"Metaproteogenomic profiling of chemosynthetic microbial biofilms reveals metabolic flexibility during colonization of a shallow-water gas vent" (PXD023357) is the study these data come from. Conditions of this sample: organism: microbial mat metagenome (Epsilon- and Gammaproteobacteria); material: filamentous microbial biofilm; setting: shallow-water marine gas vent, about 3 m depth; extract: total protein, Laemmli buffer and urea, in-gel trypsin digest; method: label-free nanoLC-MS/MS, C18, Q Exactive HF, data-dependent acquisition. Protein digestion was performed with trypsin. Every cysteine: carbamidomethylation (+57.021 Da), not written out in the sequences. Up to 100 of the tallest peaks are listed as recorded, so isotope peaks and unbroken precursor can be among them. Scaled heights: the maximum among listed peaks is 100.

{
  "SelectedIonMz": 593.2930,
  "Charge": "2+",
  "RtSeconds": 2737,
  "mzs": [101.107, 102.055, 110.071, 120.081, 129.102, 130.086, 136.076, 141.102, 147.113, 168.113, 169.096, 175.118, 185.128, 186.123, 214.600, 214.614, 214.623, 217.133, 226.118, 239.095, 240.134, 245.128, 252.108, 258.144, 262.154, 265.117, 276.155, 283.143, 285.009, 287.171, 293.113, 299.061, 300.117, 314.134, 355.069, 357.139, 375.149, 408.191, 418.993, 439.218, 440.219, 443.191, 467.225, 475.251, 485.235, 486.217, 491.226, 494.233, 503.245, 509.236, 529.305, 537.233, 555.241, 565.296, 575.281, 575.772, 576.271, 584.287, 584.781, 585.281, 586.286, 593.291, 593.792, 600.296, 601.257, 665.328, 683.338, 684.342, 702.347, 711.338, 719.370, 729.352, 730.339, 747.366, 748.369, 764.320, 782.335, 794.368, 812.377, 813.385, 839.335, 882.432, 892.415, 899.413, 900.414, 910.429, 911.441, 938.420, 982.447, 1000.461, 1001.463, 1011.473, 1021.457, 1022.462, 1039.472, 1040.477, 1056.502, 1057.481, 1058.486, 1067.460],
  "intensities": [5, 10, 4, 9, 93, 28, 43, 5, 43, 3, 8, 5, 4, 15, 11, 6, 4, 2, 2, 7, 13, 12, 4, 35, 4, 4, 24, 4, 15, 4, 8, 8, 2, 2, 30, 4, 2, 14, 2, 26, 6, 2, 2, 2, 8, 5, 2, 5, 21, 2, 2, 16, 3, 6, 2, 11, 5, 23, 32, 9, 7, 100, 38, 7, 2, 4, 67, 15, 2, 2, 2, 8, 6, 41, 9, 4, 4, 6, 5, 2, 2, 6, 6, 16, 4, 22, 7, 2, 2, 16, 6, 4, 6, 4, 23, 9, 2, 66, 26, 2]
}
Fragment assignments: y1 +K at 147.113 | y2 +E at 276.155 | y3 +Y at 439.218 | y5 +PF at 683.338 | y6 +E at 812.377 | y7 +S at 899.413 | y8 +T at 1000.461 | y9 +G at 1057.481 | b2 +KG at 186.123 | b3 +T at 287.171 | b5 +SE at 503.245 | b6 +P at 600.296 | b7 +F at 747.366 | b8 +Y at 910.429 | b9 +E at 1039.472 | y1-18 at 129.102 | y1-17 at 130.086 | y2-18 at 258.144 | y5-18 at 665.328 | y6-18 at 794.368 | y8-18 at 982.447 | b2-18 at 168.113 | b2-17 at 169.096 | b5-18 at 485.235 | b5-17 at 486.217 | b7-18 at 729.352 | b7-17 at 730.339 | b8-18 at 892.415 | b9-18 at 1021.457 | a1 at 101.107 | a5 at 475.251 | a7 at 719.370 | a8 at 882.432 | a9 at 1011.473 | prec-18(2+) at 584.287 | prec-17(2+) at 584.781 | prec(2+) at 593.291 | int PF-28 at 217.133 | int PF at 245.128 | int YE-28 at 265.117 | int YE at 293.113 | int SEP at 314.134 | int GTSE at 375.149 | int PFY at 408.191 | int EPFY at 537.233 | immonium E at 102.055 | immonium F at 120.081 | immonium Y at 136.076 | y3 iso1 at 440.219 | prec-17(2+) iso1 at 585.281 | prec(2+) iso1 at 593.792 | y5 iso1 at 684.342 | b7 iso1 at 748.369 | y6 iso1 at 813.385 | y7 iso1 at 900.414 | y8 iso1 at 1001.463 | b9-18 iso1 at 1022.462 | b9 iso1 at 1040.477 | y9 iso1 at 1058.486
Sequences that fit: {"KGTSEPFYEK": "very strong, 99%"}
Modified residues: none; Chemical formula: C54H80N12O18; Calculated monoisotopic mass: 1184.5714 Da; Mass error: +0.1 ppm; Intensity explained: 83%; Bonds covered: 9 of 9